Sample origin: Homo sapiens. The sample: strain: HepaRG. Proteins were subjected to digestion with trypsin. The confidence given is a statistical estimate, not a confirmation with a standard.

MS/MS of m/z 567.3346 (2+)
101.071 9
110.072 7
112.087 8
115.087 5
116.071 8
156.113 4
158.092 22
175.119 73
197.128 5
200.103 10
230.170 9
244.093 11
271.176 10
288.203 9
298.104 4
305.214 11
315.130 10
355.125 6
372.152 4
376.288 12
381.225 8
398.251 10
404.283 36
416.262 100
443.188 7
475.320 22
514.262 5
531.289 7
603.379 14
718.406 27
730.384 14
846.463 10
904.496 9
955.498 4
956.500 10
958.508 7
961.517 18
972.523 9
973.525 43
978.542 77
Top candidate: (tmtpro)-VAQDQLR
Posterior probability: 99%
Elemental formula: C42[13C]7H85N13[15N]2O15
Calculated monoisotopic mass: 1132.6525 Da
From protein: Mannosyl-oligosaccharide 1,2-alpha-mannosidase IA (MAN1A1, P33908)
Position in protein: 157-163
Protein's organism: Homo sapiens
Observed mass: 1132.655 Da
Order taken from the database: none
Identified fragments:
101.071 9 immonium Q
110.072 7 unknown
112.087 8 immonium R-NH3
115.087 5 unknown
116.071 8 unknown
156.113 4 unknown
158.092 22 y1-NH3
175.119 73 y1
197.128 5 unknown
200.103 10 internal AQ
230.170 9 unknown
244.093 11 internal QD
271.176 10 y2-NH3
288.203 9 y2
298.104 4 unknown
305.214 11 tag ion
315.130 10 internal AQD
355.125 6 unknown
372.152 4 internal QDQ
376.288 12 a1
381.225 8 unknown
398.251 10 y3-H2O
404.283 36 b1
416.262 100 y3
443.188 7 internal AQDQ
475.320 22 b2
514.262 5 y4-NH3
531.289 7 y4
603.379 14 b3
718.406 27 b4
730.384 14 y6
846.463 10 b5
904.496 9 unknown
955.498 4 unknown
956.500 10 unknown
958.508 7 unknown
961.517 18 unknown
972.523 9 unknown
973.525 43 unknown
978.542 77 unknown